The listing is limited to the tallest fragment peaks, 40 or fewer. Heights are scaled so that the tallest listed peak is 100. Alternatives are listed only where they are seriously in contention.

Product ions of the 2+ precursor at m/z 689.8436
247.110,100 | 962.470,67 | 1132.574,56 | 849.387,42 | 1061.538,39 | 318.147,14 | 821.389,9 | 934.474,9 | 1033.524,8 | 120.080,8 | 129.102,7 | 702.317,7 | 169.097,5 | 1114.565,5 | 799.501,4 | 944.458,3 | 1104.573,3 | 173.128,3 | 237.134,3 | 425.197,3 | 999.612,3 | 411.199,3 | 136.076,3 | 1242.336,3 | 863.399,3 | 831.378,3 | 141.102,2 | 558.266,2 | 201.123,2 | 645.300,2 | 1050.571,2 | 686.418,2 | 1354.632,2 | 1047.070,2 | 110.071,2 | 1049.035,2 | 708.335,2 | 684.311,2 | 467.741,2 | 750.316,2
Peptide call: VHSSFSGFLVAPM
Match confidence: near certain, 99%
Molecular formula: C64H95N15O17S
Calculated mass: 1377.6751 Da
Precursor error: -1.8 ppm
Intensity explained: 88%
Bonds covered: 9 of 12
From protein: Collagen alpha-1(X) chain (COL10A1, Q03692)
Residues: 668-680
Precursor neutral mass: 1377.673 Da
Annotation:
* 110.07 = imm(H)
* 120.08 = imm(F)
* 141.10 = internal-AP-CO
* 169.10 = internal-AP
* 237.13 = b2
* 247.11 = y2
* 318.15 = y3
* 411.20 = b4
* 425.20 = b8++
* 558.27 = b5
* 645.30 = b6
* 684.31 = b7-H2O
* 702.32 = b7
* 821.39 = a8
* 831.38 = b8-H2O
* 849.39 = b8
* 934.47 = a9
* 944.46 = b9-H2O
* 962.47 = b9
* 1061.54 = b10
* 1104.57 = a11
* 1114.57 = b11-H2O
* 1132.57 = b11

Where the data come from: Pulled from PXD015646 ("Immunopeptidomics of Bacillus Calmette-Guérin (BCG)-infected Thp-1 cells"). Sample conditions: organism: Homo sapiens infected with Mycobacterium bovis BCG; strain: THP-1; material: macrophage-like cells (PMA-differentiated); treatment: infection with BCG-GFP; extract: HLA class I-bound peptides (W6/32 immunoprecipitation); fraction: pooled even HPLC fractions. The peptides went into the measurement without being digested by a protease. Acquisition instrument: Orbitrap Fusion Lumos.